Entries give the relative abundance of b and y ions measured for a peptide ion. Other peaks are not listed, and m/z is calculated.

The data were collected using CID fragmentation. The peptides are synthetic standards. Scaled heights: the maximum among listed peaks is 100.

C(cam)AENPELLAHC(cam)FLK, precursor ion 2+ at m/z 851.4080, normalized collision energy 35
260.197 2 y2
361.118 18 b3
407.265 5 y3
444.742 2 y7 2+
475.161 14 b4
501.284 1 y8 2+
565.805 2 y9 2+
567.296 21 y4
568.264 4 b10 2+
572.213 2 b5
614.331 13 y10 2+
648.279 1 b11 2+
671.353 30 y11 2+
701.256 8 b6
704.355 40 y5
721.813 8 b12 2+
735.874 23 y12 2+
771.393 6 y13 2+
775.392 51 y6
778.355 11 b13 2+
814.340 14 b7
888.476 39 y7
927.424 16 b8
998.461 11 b9
1001.560 24 y8
1130.603 8 y9
1135.520 14 b10
1227.655 100 y10
1295.551 5 b11
1341.698 16 y11
1442.619 5 b12
1470.741 6 y12
1541.778 1 y13
1555.703 9 b13

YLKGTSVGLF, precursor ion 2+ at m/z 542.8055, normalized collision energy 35
166.086 24 y1
277.155 22 b2
279.170 17 y2
282.163 1 b5 2+
336.192 18 y3
375.213 1 b7 2+
403.724 12 b8 2+
404.732 4 y8 2+
405.250 19 b3
435.260 16 y4
460.266 69 b9 2+
462.271 6 b4
522.292 20 y5
563.319 23 b5
623.340 2 y6
650.351 18 b6
680.361 20 y7
749.419 76 b7
806.441 68 b8
808.456 100 y8
919.525 97 b9
921.540 7 y9

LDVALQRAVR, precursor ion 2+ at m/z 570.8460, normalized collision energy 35
175.119 3 y1
229.118 1 b2
274.187 1 y2
315.196 1 y5 2+
328.187 1 b3
345.224 2 y3
371.738 1 y6 2+
399.224 2 b4
407.256 1 y7 2+
434.256 1 b8 2+
456.791 100 y8 2+
501.326 1 y4
512.308 1 b5
514.304 1 y9 2+
629.384 1 y5
640.366 1 b6
742.468 1 y6
796.468 5 b7
813.505 1 y7
867.505 1 b8
912.574 1 y8
966.573 6 b9
1027.601 1 y9